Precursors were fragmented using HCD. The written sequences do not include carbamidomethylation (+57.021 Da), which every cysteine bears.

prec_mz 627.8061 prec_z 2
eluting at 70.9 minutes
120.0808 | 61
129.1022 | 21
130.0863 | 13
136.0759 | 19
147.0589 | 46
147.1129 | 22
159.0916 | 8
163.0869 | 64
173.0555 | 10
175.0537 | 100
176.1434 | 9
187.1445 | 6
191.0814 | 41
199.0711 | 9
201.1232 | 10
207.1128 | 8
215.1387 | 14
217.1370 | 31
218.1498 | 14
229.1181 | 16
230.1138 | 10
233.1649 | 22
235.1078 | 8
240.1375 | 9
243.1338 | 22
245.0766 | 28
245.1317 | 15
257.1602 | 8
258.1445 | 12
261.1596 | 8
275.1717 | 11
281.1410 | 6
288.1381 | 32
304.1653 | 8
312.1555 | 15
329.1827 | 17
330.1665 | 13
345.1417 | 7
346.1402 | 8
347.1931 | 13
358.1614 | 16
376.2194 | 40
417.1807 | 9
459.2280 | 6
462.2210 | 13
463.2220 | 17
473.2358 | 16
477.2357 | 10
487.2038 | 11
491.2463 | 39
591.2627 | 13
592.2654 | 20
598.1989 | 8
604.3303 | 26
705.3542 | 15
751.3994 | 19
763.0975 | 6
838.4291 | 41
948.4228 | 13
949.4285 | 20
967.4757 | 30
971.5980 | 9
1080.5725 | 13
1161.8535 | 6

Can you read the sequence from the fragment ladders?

The 2+ precursor ion, m/z 627.8061, has neutral mass 1253.598 Da.

Stepping through the y ions from the C-terminus, beginning from water plus a proton (19.018):
y1 147.1129: +128.0951 = K
y2 275.1717: +128.0588 = Q
y3 376.2194: +101.0477 = T
y4 491.2463: +115.0269 = D
y5 604.3303: +113.0840 = L/I
y6 751.3994: +147.0691 = F
y7 838.4291: +87.0297 = S
y8 967.4757: +129.0466 = E
Step from the last y ion to MH+: 287.13 = a gap that could be M + R, or T + W

b series | from N-terminus | start H+ (1.007):
b? 175.0537: +174.0464 = maybe S + S
b? 288.1381: +113.0844 = L/I
b? 417.1807: +129.0426 = E

Partial sequence: [gap 174.0464]LESFLDTQK. Mass does not tell L from I, so L stands for either.

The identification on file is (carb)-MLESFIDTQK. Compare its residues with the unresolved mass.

The gap of 174.0464 is (carb)-M, calculated 174.046.
The whole peptide comes to 1253.596 Da, against 1253.598 measured.

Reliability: 99%
Ion assignments: 175.0537: b1, 120.0808: immonium F, 147.0589: a1, 838.4291: y7, 376.2194: y3, 491.2463: y4, 288.1381: b2, 967.4757: y8, 604.3303: y5, 243.1338: LE internal, 147.1129: y1, 233.1649: FI-CO internal, 129.1022: y1-H2O, 751.3994: y6, 463.2220: SFID internal, 473.2358: y4-H2O, 229.1181: ID internal, 312.1555: LES-H2O internal, 215.1387: LE-CO internal, 330.1665: LES internal, 130.0863: y1-NH3, 258.1445: y2-NH3, 275.1717: y2, 230.1138: TQ internal, 477.2357: LESF internal, 201.1232: ID-CO internal, 417.1807: b3, 207.1128: SF-CO internal, 235.1078: SF internal, 257.1602: y2-H2O, 261.1596: FI internal, 345.1417: DTQ internal